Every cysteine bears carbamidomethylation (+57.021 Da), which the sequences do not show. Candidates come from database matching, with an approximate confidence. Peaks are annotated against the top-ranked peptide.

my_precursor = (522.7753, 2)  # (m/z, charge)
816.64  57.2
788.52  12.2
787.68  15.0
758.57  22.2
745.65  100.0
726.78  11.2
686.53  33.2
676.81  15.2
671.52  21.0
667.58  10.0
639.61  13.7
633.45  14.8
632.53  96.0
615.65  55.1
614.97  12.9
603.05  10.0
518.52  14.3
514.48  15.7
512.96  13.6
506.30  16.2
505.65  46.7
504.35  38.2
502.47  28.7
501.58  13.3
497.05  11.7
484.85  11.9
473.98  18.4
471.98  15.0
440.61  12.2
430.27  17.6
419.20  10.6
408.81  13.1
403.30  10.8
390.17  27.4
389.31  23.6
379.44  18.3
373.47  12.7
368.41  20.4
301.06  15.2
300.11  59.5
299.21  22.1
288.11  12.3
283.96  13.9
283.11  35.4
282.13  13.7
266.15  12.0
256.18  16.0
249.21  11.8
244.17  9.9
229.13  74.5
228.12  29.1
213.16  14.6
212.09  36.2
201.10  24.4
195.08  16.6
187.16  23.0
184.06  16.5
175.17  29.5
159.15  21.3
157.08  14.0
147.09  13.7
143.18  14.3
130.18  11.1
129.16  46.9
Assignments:
175.17,y1 +R
389.31,y3 +TL
504.35,y4 +D
632.53,y5 +Q
745.65,y6 +L
373.47,y6++
816.64,y7 +A
408.81,y7++
229.13,b2 +NN
300.11,b3 +A
212.09,b2-NH3
282.13,b3-H2O
283.11,b3-NH3
201.10,a2
633.45,y5 iso1
Sequence: NNALQDTLR
Probability: 0.99
Other possibilities: none in contention
Calculated mass: 1043.5360 Da; Explained intensity: 41%; Bonds covered: 6 of 8; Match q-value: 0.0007; Taxon: Methylorubrum extorquens; Order not fixed by the main ion series: T7-L8

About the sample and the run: organism=Methylorubrum extorquens PA1. Digestion enzyme: trypsin. Instrument = Orbitrap Fusion; fragmentation = HCD. Fragment m/z values are accurate only to about 0.5.